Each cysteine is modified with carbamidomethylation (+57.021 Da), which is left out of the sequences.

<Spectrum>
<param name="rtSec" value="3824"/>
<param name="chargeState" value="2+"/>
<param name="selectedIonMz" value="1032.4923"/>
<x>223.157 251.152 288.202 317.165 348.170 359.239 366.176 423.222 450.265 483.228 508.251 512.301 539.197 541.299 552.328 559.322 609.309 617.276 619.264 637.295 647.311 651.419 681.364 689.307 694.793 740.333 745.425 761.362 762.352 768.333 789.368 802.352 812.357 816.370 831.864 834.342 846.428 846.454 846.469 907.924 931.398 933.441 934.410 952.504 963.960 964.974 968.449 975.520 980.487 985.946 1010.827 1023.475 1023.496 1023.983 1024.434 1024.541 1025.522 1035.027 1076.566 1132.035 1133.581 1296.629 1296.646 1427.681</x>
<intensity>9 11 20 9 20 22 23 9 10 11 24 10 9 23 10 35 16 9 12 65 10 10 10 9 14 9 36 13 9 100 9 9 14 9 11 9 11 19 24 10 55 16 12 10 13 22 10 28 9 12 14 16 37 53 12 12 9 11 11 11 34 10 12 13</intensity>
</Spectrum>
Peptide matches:
1. HLDAAEMYGTETSIGEALR (confidence 0.99)
Calculated monoisotopic mass: 2062.9630 Da; Share of listed intensity explained: 53%; Order taken from the database: S13-E16, L18-R19
Annotated peaks: 768.33 b7 | 637.30 b6 | 931.40 b8 | 1023.98 parent-NH3 2+ | 745.43 y7 | 1133.58 y11 | 975.52 y9 | 846.47 y8 | 508.25 b5 | 366.18 b3 | 359.24 y3 | 348.17 b3-H2O | 288.20 y2 | 1023.48 parent-H2O 2+ | 694.79 b13-H2O 2+ | 963.96 y18 2+ | 1427.68 y13 | 1296.65 y12 | 251.15 b2 | 1076.57 y10 | 223.16 a2

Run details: The specimen is from Adineta vaga. The sample: material: whole animal soluble protein extract. Proteins were subjected to digestion with trypsin. Acquired on timsTOF Pro.